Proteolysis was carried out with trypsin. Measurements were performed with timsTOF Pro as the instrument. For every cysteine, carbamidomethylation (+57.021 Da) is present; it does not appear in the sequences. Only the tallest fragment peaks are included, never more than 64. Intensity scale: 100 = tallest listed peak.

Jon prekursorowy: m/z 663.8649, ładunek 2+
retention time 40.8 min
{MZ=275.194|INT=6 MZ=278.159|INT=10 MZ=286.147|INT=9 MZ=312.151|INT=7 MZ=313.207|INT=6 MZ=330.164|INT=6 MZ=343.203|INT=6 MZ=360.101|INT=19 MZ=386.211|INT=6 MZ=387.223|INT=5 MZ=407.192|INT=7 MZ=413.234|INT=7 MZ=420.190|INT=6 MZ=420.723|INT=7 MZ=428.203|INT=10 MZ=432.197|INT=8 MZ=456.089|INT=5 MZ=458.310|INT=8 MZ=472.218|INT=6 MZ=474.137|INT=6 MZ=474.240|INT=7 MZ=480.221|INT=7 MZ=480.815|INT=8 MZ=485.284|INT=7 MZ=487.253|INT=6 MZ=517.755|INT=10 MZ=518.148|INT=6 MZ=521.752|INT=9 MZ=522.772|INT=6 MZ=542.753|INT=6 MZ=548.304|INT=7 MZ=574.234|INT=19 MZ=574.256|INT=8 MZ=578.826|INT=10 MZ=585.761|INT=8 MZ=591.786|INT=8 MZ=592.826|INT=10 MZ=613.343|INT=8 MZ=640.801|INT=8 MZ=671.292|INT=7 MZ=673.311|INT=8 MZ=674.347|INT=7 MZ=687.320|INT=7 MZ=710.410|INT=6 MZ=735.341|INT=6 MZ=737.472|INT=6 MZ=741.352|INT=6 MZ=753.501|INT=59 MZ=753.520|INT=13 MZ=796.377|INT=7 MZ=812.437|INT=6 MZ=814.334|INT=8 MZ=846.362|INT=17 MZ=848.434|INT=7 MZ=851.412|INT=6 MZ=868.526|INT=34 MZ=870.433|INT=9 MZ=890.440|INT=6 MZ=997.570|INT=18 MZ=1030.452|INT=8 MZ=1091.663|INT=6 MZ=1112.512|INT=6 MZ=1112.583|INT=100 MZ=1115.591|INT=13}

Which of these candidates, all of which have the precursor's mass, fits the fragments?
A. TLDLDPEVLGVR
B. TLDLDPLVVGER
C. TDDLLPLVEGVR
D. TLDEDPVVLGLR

Candidate D.

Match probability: 99%
Assignments: y10 = 1112.58 | y7 = 753.50 | y8 = 868.53 | b5 = 574.23 | y9 = 997.57 | y4 = 458.31 | y11^2 = 613.34 | b3-H2O = 312.15 | b6 = 671.29 | b3 = 330.16 | b8-H2O = 851.41